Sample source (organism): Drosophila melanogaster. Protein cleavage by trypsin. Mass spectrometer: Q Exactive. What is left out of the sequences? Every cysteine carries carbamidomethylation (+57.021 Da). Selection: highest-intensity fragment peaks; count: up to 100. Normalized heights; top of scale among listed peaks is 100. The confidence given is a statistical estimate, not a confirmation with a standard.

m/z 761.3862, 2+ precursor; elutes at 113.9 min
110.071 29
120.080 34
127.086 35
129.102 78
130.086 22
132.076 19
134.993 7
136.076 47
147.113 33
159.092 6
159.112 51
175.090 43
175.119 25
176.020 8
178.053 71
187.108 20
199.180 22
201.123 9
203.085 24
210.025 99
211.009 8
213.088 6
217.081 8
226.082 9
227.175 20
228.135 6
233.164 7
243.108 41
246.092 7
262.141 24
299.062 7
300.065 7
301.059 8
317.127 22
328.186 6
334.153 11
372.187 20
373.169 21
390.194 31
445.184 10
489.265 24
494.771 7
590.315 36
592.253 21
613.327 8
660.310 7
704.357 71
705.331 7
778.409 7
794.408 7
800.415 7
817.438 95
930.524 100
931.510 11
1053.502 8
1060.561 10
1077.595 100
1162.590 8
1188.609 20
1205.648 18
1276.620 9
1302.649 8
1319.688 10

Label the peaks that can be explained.
147.113 = y1, 262.141 = y2, 390.194 = y3, 489.265 = y4, 590.315 = y5, 704.357 = y6, 817.438 = y7, 930.524 = y8, 1077.595 = y9, 1205.648 = y10, 1319.688 = y11, 203.085 = b2, 317.127 = b3, 445.184 = b4, 592.253 = b5, 705.331 = b6, 129.102 = y1-H2O, 130.086 = y1-NH3, 372.187 = y3-H2O, 373.169 = y3-NH3, 1060.561 = y9-NH3, 1188.609 = y10-NH3, 1302.649 = y11-NH3, 800.415 = b7-H2O, 175.090 = a2, 199.180 = internal LL-CO, 201.123 = internal TV, 227.175 = internal LL, 228.135 = internal LN, 243.108 = internal NQ, 246.092 = internal MN, 120.080 = immonium F

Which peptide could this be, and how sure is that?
{"AMNQFLLNTVQDK": "90%"}

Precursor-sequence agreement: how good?
The theoretical value, m/z 761.3901, yields a relative error of -5.2 ppm.